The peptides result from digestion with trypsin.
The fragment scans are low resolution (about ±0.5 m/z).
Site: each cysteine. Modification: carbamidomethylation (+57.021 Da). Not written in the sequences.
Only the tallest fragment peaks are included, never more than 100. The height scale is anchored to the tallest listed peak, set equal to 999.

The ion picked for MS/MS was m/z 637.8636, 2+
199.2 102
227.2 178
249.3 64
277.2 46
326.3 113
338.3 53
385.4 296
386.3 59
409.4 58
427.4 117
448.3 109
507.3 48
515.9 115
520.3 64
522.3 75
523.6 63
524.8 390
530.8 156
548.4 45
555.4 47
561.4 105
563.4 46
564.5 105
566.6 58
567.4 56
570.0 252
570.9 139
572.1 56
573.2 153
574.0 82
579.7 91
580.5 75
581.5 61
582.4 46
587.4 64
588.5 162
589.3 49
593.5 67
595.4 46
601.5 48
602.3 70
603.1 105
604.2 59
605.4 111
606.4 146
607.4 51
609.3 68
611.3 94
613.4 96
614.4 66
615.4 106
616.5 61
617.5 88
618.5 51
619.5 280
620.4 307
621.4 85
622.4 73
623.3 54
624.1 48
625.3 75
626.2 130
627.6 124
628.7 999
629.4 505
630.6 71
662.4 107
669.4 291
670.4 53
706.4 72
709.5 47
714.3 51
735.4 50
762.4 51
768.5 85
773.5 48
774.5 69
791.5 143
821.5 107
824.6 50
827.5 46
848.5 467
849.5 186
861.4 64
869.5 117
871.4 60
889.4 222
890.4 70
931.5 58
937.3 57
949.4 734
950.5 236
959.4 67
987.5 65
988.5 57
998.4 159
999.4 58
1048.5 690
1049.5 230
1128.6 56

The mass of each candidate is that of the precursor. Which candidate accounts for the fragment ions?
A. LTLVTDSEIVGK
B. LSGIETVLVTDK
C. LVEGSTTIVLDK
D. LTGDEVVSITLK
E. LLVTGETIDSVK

E
The matched b and y ions number 5 for A, 3 for B, 3 for C, 7 for D and 16 for E.

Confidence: 99%
What each peak is:
a(2): 199.2
b(2): 227.2
b(3): 326.3
b(4)-H2O: 409.4
b(4): 427.4
y(4): 448.3
y(10)²⁺: 524.8
y(5): 561.4
b(6)-H2O: 595.4
b(6): 613.4
parent-H2O²⁺: 628.7
y(6): 662.4
b(7): 714.3
y(7)-H2O: 773.5
y(7)-NH3: 774.5
y(7): 791.5
b(8): 827.5
y(8): 848.5
y(8) isotope: 849.5
y(9)-H2O: 931.5
y(9): 949.4
y(9) isotope: 950.5
y(10): 1048.5
y(10) isotope: 1049.5
b(11): 1128.6